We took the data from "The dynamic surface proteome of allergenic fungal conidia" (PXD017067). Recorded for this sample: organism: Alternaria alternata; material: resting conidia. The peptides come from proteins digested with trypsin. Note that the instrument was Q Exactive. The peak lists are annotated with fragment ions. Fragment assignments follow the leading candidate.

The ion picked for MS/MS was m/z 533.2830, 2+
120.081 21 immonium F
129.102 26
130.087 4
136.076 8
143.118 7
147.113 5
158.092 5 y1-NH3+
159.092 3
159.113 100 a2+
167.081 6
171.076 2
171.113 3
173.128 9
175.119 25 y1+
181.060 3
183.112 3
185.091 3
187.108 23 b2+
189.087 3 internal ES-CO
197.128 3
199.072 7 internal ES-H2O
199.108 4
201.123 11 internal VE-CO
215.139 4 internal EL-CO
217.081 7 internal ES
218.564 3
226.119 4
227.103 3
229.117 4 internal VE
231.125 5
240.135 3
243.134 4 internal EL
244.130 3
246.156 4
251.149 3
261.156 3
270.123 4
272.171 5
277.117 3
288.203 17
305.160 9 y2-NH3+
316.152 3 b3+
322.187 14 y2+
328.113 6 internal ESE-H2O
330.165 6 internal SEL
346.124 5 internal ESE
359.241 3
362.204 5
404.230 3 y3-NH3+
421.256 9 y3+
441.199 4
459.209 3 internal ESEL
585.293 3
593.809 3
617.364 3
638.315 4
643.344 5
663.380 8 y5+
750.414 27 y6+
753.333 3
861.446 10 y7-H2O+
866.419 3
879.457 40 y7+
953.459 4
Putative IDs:
- SVESELVFR [firm, 99%]
Theoretical neutral mass: 1064.5502 Da; Precursor mass error: +1.1 ppm; Protein match: P-type Na(+) transporter (AA0117_g12531, A0A177E3K5); Measured neutral mass: 1064.551 Da; Specificity: one end was not made by the enzyme